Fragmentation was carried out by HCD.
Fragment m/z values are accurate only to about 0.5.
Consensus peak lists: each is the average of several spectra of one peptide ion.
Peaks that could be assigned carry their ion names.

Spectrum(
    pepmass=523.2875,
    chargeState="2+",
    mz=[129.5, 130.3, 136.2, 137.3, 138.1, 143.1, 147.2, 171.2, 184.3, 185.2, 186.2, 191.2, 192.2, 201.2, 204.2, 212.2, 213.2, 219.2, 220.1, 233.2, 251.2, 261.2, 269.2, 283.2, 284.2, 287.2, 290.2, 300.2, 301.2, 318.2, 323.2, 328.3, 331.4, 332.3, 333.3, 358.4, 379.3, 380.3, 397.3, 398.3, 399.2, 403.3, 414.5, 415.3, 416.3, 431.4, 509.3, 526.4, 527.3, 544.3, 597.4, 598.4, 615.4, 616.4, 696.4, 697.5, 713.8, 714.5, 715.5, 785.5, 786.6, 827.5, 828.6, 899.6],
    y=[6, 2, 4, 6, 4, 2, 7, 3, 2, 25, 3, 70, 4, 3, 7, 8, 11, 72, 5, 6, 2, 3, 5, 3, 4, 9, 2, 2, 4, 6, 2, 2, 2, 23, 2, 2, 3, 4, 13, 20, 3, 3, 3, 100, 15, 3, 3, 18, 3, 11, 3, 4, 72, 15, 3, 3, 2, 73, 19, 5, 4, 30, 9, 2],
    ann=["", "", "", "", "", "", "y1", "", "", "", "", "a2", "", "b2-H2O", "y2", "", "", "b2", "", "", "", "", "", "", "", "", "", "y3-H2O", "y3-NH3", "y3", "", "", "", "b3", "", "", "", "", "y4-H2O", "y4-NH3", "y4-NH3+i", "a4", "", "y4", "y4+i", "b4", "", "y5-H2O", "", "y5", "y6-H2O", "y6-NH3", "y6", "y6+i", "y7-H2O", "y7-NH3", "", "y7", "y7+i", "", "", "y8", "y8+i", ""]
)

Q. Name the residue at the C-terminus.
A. K = lysine.

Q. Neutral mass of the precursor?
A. The expression (m/z − 1.00728) × 2 evaluates to 1044.560 Da.

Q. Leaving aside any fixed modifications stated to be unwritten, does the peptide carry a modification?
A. Negative.

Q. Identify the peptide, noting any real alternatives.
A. AFIVAEPNGK (99%)